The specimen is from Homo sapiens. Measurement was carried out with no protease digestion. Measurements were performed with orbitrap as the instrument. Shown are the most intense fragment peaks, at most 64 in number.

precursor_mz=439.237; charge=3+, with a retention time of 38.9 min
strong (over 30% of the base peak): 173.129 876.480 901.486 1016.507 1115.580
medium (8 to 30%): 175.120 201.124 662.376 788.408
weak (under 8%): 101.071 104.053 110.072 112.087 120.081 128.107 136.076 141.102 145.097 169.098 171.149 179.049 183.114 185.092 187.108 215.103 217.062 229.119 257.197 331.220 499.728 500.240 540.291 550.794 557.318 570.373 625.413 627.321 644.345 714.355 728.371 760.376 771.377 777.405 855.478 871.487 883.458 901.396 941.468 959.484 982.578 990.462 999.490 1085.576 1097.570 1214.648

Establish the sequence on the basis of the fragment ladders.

A precursor at m/z 439.237 with charge 3+ means a neutral mass of 1314.689 Da.

y series, C-terminal residue first, counted from water plus a proton (19.018):
y1 175.120: +156.102 = R
y2 331.220: +156.100 = R
y4 557.318: +226.098 = a gap that fits E + P (order open)
y5 644.345: +87.027 = S
y7 788.408: +144.063 = a gap that fits G + S (order open)
y8 901.486: +113.078 = L/I
y9 1016.507: +115.021 = D
y10 1115.580: +99.073 = V
y11 1214.648: +99.068 = V
Spacing between the final y ion and MH+: 101.05 = T

So far the sequence reads TVVDL<gap 144.063>S<gap 226.098>RR, with masses in place of the unread parts. L is written for L/I.

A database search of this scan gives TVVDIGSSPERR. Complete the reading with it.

144.063: GS, 144.053 by calculation
226.098: PE, 226.095 by calculation
Peptide mass: 1314.689 Da (calculated).

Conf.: 99%
Fragment assignments:
| m/z | ion |
|---|---|
| 175.120 | y1+ |
| 331.220 | y2+ |
| 557.318 | y4+ |
| 644.345 | y5+ |
| 788.408 | y7+ |
| 901.486 | y8+ |
| 1016.507 | y9+ |
| 1115.580 | y10+ |
| 1214.648 | y11+ |
| 201.124 | b2+ |
| 540.291 | y4-NH3+ |
| 627.321 | y5-NH3+ |
| 714.355 | y6-NH3+ |
| 771.377 | y7-NH3+ |
| 999.490 | y9-NH3+ |
| 500.240 | y9-NH3++ |
| 1097.570 | y10-H2O+ |
| 183.114 | b2-H2O+ |
| 173.129 | a2+ |
| 185.092 | int SP |
| 187.108 | int VD-CO |
| 215.103 | int VD |
| 229.119 | int DI |
| 112.087 | R-NH3 immonium |